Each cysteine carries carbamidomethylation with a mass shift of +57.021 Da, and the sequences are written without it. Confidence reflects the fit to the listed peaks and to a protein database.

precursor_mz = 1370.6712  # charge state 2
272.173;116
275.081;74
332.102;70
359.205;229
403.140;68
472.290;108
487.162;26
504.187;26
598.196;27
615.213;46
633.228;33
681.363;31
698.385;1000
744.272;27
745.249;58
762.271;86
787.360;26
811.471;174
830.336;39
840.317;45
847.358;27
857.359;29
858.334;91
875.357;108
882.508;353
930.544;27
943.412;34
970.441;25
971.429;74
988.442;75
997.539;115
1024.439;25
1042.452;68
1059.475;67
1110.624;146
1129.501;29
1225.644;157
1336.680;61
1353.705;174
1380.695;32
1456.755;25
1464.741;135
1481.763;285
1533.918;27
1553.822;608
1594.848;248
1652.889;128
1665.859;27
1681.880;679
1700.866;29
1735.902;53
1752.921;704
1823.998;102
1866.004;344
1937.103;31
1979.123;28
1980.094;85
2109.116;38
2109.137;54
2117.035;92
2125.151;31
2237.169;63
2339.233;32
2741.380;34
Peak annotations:
y2	272.173
y3	359.205
y4	472.290
y6	698.385
y7	811.471
y8	882.508
y9	997.539
y10	1110.624
y11	1225.644
y12	1353.705
y13	1481.763
y14	1594.848
y15	1681.880
y16	1752.921
y17	1866.004
y20	2237.169
b2	275.081
b3	332.102
b4	403.140
b5	504.187
b6	633.228
b7	762.271
b8	875.357
b9	988.442
b10	1059.475
y6-NH3	681.363
y12-NH3	1336.680
y13-NH3	1464.741
y16-NH3	1735.902
b5-NH3	487.162
b6-H2O	615.213
b7-H2O	744.272
b7-NH3	745.249
b8-NH3	858.334
b9-H2O	970.441
b10-NH3	1042.452
a8	847.358
Interpretation: NCGATEELLASLQQDLDALPEISPR
Confidence: almost certain
Modifications: only the fixed ones
Formula: C115H190N32O43S
Calculated mass: 2739.3385 Da
Precursor error: -3.9 ppm
Backbone bonds with an ion: 21 of 24
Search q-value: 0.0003

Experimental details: The biological source of the sample is Streptomyces rimosus subsp. rimosus. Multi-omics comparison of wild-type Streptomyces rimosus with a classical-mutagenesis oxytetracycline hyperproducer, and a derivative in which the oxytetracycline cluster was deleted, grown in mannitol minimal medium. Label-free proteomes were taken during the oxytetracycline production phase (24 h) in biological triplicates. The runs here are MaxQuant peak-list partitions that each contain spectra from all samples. Conditions of this sample: material: cells. Proteins were cut into peptides with trypsin. Measurements were performed with Q Exactive HF as the instrument. Fragment m/z values are singly charged equivalents where a charge could be assigned, and as recorded otherwise.